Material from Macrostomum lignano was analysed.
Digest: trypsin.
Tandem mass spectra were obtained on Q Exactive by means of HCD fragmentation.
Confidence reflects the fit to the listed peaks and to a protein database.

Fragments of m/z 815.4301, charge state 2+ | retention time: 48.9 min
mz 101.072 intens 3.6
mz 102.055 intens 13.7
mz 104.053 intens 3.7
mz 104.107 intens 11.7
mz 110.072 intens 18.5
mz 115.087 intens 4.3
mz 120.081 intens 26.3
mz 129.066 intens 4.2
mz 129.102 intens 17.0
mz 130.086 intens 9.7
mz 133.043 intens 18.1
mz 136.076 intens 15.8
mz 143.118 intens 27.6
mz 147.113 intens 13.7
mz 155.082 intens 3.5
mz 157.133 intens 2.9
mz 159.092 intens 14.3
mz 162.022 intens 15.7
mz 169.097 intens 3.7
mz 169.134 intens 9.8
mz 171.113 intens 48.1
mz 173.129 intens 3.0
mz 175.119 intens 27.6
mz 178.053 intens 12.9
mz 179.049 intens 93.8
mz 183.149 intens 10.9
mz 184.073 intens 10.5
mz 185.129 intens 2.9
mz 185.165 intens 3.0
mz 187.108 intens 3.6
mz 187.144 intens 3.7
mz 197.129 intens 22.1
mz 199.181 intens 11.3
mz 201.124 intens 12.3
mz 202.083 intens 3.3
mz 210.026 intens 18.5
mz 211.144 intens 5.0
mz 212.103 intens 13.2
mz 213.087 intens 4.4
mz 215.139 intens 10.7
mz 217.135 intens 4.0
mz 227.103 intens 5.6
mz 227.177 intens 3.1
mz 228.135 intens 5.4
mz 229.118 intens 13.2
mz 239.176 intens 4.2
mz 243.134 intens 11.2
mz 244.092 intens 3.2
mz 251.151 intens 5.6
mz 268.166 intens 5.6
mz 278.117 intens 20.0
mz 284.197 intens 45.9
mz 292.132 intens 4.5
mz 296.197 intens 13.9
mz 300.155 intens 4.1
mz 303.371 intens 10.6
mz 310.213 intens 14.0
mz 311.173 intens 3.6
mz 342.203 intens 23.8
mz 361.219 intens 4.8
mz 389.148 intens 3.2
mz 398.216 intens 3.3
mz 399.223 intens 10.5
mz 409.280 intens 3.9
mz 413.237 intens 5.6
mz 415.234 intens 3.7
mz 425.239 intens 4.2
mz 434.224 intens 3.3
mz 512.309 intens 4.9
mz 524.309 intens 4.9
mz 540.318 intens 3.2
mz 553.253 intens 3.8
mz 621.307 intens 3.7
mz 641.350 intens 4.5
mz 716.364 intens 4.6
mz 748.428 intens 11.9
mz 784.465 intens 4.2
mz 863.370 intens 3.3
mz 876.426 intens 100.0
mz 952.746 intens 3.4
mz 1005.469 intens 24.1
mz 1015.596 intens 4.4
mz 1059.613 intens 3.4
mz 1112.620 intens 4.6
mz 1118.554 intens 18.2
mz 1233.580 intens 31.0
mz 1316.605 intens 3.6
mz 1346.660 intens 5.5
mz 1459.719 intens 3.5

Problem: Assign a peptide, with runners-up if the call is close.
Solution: AVLIDLEPGTMESVR [99%]

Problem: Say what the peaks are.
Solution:
y_1	175.119
y_3	361.219
y_5	621.307
y_8	876.426
y_9	1005.469
y_10	1118.554
y_11	1233.580
y_12	1346.660
b_2	171.113
b_3	284.197
b_5	512.309
a_2	143.118
internal LID	342.203
imm(E)	102.055
imm(M)	104.053

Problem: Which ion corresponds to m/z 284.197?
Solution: The signal at m/z 284.197 corresponds to b_3, namely the first 3 residues (AVL), charge 1+.